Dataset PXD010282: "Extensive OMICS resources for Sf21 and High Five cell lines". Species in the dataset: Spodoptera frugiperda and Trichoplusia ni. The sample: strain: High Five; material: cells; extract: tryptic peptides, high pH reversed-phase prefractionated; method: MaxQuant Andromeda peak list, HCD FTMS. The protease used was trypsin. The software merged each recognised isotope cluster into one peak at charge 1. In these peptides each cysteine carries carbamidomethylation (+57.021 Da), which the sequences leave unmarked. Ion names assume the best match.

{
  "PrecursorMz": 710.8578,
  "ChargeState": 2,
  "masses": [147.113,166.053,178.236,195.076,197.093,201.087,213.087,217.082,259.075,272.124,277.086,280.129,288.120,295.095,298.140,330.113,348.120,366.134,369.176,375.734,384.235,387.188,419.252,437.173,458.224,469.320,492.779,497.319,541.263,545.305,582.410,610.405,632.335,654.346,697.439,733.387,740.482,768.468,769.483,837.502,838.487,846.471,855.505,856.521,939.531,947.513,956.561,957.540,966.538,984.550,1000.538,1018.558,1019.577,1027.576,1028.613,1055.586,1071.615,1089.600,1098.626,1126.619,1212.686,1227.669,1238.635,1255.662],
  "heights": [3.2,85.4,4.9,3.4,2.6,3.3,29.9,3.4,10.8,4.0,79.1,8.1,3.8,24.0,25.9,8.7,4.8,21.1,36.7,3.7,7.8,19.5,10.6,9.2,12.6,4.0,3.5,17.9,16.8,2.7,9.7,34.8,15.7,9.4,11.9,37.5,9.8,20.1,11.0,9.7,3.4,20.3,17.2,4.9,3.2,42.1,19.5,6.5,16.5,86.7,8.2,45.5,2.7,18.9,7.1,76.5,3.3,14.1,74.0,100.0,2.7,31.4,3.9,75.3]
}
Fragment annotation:
m/z 1126.619: b11
m/z 984.550: b9
m/z 166.053: y1
m/z 277.086: y2-H2O
m/z 1055.586: b10
m/z 1255.662: b12
m/z 1098.626: a11
m/z 610.405: b5
m/z 1227.669: a12
m/z 295.095: y2
m/z 366.134: y3
m/z 768.468: b7
m/z 497.319: b4
m/z 855.505: b8
m/z 966.538: b9-H2O
m/z 697.439: b6
m/z 419.252: b8-H2O^2
m/z 740.482: a7
m/z 837.502: b8-H2O
m/z 582.410: a5
m/z 437.173: y4
m/z 384.235: b3
m/z 348.120: y3-H2O
m/z 272.124: internal-EAA
m/z 1238.635: b12-NH3
m/z 288.120: internal-ASE
m/z 375.734: b7-H2O^2
m/z 492.779: b9^2
m/z 217.082: internal-SE
m/z 838.487: b8-NH3
m/z 201.087: internal-EA
Peptide: RQVLLSASEAAEM[Oxidation]
Assignment confidence: 99%
Modifications: oxidation on M13 | Chemical formula: C58H101N17O22S | Calculated mass: 1419.7028 Da | Mass error: -1.2 ppm | Bonds covered: 10 of 12 | Cleavage: one end was not made by the enzyme